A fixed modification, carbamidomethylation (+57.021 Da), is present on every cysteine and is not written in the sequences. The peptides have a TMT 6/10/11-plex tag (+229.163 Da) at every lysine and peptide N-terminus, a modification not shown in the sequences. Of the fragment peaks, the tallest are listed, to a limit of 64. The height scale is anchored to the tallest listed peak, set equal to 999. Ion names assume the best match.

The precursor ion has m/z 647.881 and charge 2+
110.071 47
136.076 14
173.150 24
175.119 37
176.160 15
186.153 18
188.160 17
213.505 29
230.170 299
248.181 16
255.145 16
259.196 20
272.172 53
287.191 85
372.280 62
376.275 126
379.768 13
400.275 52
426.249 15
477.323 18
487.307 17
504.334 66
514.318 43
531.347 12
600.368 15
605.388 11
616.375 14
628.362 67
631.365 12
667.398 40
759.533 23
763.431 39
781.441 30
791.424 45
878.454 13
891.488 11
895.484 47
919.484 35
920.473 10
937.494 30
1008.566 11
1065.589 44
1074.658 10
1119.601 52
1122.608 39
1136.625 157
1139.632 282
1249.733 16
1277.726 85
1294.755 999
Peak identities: y1+ = 376.275, y2+ = 504.334, y3+ = 667.398, y4+ = 781.441, y5+ = 895.484, y6+ = 1008.566, b1+ = 287.191, b2+ = 400.275, b3+ = 514.318, b4+ = 628.362, b5+ = 791.424, b6+ = 919.484, y2-NH3+ = 487.307, y4-H2O+ = 763.431, y5-NH3+ = 878.454, a1+ = 259.196, a2+ = 372.280, a4+ = 600.368, a6+ = 891.488, prec+ = 1294.755, Imm-Y = 136.076, intact tag = 230.170
Putative IDs:
1. GINNYQK [99%]
PTMs: only the fixed ones; Monoisotopic mass: 1293.7447 Da; Matched intensity: 66%; Protein: E3 ubiquitin-protein ligase RNF113A (RNF113A, O15541); Species: Homo sapiens; Stretches of unproven order: none

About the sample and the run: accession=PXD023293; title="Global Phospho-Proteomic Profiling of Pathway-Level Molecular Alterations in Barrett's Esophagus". Sample origin: Homo sapiens. Experimental condition: material: esophageal biopsy; multiplexed: Barrett's esophagus, paired adjacent normal and non-Barrett's control biopsies. Digestion of the proteins employed trypsin. Recorded on Q Exactive HF-X. Processing: isotope clusters collapsed and converted to charge 1; other peaks left as measured.